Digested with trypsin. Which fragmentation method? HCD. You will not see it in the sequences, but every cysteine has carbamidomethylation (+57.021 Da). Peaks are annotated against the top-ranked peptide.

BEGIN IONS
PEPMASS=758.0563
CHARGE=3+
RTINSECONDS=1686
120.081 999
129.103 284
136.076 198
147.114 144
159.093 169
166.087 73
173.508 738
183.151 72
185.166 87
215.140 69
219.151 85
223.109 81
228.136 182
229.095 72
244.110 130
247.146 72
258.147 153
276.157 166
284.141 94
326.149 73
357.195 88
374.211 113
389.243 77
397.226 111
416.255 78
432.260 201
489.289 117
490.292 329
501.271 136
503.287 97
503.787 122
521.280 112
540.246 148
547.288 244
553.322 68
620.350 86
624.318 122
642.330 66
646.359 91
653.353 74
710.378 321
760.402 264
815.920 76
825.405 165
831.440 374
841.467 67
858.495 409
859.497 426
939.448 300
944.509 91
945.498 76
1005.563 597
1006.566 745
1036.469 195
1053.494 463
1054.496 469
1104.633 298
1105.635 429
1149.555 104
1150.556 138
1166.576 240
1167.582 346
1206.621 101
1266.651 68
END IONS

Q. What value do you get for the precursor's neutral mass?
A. 2271.147 Da = 3 × (m/z − 1.00728).

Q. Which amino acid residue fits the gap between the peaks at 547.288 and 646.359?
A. The step is 99.071; valine (V) has residue mass 99.068 and matches it.

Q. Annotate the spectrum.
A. F immonium at 120.081; W immonium at 159.093; int GIS at 258.147; int PNN at 326.149; int PWL at 397.226; y4 at 432.260; int PNNVD at 540.246; y5 at 547.288; b6-H2O at 624.318; b6 at 642.330; y6 at 646.359; y12^2 at 653.353; y13^2 at 710.378; y7 at 760.402; y15^2 at 815.920; y8 at 831.440; y11 at 1206.621

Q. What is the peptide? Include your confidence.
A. SSAPWLPNNVDFIANVN[Deamidated]GISR
Conf.: firm
Runners-up: none

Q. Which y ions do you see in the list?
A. y4, y5, y6, y7, y8, y11, y12, y13 and y15.

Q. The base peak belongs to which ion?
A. The peak at m/z 120.081 is the ion F immonium, which here means the immonium ion of phenylalanine.

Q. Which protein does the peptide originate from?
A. Urea amidolyase (DUR1,2, P32528), residues 1550 to 1570.